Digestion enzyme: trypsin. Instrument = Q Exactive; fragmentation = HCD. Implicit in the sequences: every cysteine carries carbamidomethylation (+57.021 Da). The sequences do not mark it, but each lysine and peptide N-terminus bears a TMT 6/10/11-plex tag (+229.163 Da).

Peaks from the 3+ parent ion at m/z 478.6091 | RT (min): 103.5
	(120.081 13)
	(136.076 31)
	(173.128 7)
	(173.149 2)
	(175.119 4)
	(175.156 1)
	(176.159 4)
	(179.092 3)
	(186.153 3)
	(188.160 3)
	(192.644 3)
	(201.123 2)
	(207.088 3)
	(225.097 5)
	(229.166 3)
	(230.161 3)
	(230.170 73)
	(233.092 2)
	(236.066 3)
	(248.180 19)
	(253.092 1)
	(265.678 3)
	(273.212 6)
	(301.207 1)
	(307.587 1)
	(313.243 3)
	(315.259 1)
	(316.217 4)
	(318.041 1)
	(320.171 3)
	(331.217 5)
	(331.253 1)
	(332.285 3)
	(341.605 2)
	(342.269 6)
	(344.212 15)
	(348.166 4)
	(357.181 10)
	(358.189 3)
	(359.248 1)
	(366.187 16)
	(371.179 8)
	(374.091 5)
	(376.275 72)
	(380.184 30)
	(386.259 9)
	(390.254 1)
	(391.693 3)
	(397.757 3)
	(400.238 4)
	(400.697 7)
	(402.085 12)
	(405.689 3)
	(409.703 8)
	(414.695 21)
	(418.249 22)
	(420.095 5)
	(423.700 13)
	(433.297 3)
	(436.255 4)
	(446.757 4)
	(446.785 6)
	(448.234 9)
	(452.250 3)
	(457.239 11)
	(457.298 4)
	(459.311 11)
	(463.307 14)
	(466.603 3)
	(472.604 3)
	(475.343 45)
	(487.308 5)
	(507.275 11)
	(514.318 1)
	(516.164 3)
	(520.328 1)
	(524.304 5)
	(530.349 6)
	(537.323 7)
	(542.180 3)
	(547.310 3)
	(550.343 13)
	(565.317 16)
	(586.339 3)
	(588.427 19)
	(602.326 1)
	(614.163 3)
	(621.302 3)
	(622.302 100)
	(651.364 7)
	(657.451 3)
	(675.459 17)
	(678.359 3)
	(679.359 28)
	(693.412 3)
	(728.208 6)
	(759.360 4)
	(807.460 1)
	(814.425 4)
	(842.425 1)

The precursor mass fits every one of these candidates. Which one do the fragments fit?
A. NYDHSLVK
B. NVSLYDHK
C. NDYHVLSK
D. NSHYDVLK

A
Matched b and y ions stand at 10 for A, 2 for B, 7 for C and 5 for D.

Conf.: 99%
Peak identities:
622.302  b3+
230.170  intact tag
376.275  y1+
475.343  y2+
136.076  Imm-Y
380.184  b4++
414.695  b5-H2O++
588.427  y3+
675.459  y4+
344.212  b1+
423.700  b5++
507.275  b2+
371.179  b4-H2O++
173.128  int. SL-CO
225.097  int. HS
759.360  b4+
316.217  a1+
657.451  y4-H2O+
397.757  y5-H2O++
472.604  p-H2O+++
207.088  int. HS-H2O
201.123  int. SL
253.092  int. DH
359.248  y1-NH3+